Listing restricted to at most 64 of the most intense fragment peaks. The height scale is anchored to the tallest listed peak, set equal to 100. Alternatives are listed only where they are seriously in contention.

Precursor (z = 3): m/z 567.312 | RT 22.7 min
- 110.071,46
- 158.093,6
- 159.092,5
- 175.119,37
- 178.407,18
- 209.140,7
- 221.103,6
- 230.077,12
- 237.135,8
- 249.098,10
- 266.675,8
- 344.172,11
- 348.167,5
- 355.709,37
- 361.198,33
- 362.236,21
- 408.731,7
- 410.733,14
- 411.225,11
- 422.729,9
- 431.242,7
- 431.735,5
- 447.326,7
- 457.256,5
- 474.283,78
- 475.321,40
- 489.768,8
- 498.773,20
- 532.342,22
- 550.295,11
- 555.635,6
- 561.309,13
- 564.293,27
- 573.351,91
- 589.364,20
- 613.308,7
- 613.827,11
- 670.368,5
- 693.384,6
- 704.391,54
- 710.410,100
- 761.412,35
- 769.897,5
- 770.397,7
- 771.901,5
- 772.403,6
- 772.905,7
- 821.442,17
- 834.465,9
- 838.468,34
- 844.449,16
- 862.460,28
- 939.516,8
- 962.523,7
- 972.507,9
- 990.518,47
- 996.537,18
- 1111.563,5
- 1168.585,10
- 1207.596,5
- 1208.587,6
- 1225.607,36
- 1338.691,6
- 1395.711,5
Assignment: [TMTpro]-GIGGDGTQHVLWR (99%)
Modified residues: a TMTpro tag on the N-terminus; Chemical formula: C69[13C]7H119N21[15N]2O21; Calculated monoisotopic mass: 1698.9126 Da; Intensity explained: 88%; Cleavage: one end was not made by the enzyme; Order not fixed by the main ion series: none
Peaks accounted for: Imm-H (110.071), y1-NH3+ (158.093), Imm-W (159.092), y1+ (175.119), int. HV-CO (209.140), int. GGD (230.077), int. HV (237.135), y2-NH3+ (344.172), y5++ (355.709), y2+ (361.198), b1+ (362.236), y6-NH3++ (411.225), a2+ (447.326), y3-NH3+ (457.256), y3+ (474.283), b2+ (475.321), y8-H2O++ (489.768), y8++ (498.773), b3+ (532.342), p-H2O+++ (561.309), b9++ (564.293), y4+ (573.351), b4+ (589.364), y11++ (613.308), b10++ (613.827), b11++ (670.368), y5-NH3+ (693.384), b5+ (704.391), y5+ (710.410), b6+ (761.412), y6-NH3+ (821.442), a7+ (834.465), y6+ (838.468), b7-H2O+ (844.449), b7+ (862.460), y7+ (939.516), a8+ (962.523), b8-H2O+ (972.507), b8+ (990.518), y8+ (996.537), y9+ (1111.563), y10+ (1168.585), y11-H2O+ (1207.596), y11-NH3+ (1208.587), y11+ (1225.607), y12+ (1338.691)

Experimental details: Sample organism: Homo sapiens. The sample: strain: HCT116; material: cell lysate; extract: soluble fraction after 48-58 °C heat gradient; multiplexed treatments: water control, O-acetyl-ADP-ribose, ADP-ribose, nicotinamide, NAD, AMP (1 mM each). The proteins had been digested by trypsin. Peptides were fragmented with HCD and the spectra were recorded on Orbitrap Fusion Lumos.